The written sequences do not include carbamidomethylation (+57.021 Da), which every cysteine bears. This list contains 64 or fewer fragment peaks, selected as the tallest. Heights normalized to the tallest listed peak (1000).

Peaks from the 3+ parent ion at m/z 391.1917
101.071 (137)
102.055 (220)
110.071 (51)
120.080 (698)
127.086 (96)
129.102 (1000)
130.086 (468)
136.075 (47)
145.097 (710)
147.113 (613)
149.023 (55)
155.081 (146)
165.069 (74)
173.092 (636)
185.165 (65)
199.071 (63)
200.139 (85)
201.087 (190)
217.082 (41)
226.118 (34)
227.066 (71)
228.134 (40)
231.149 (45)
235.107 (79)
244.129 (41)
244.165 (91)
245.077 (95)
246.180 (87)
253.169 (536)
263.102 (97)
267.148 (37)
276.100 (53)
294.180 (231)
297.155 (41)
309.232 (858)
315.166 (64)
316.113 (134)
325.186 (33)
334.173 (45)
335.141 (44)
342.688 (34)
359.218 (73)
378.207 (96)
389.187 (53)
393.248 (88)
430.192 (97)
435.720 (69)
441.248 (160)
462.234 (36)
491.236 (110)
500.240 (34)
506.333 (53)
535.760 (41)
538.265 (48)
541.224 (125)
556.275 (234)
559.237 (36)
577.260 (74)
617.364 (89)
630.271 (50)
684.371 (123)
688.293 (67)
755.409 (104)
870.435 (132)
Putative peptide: TAEDAKDFFK (99%)
Modified residues: none; Monoisotopic mass: 1170.5557 Da; Error: -2.1 ppm; Explained intensity: 69%; Backbone bonds with an ion: 9 of 9; Protein: Prefoldin subunit 5 (PFDN5, Q99471); Residues: 95-104; Precursor neutral mass: 1170.553 Da
Annotated peaks:
imm E: 102.06
imm F: 120.08
y1-H2O: 129.10
y1-NH3: 130.09
a2: 145.10
y1: 147.11
b2-H2O: 155.08
b2: 173.09
AK internal: 200.14
AE internal: 201.09
ED-CO internal: 217.08
ED-H2O internal: 227.07
DF-CO internal: 235.11
KD internal: 244.13
ED internal: 245.08
DF internal: 263.10
y2: 294.18
DAK internal: 315.17
AED internal: 316.11
y5-NH3(2+): 334.17
y5(2+): 342.69
y6(2+): 378.21
DAKD internal: 430.19
y7(2+): 435.72
y3: 441.25
AKDF internal: 462.23
y8-H2O(2+): 491.24
y8(2+): 500.24
y9(2+): 535.76
y4-H2O: 538.27
y4: 556.28
y5: 684.37
y6: 755.41
y7: 870.44

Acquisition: Material from Homo sapiens was analysed. The protein sample was treated with trypsin for digestion. MS instrument: LTQ Orbitrap Velos | fragmentation: HCD.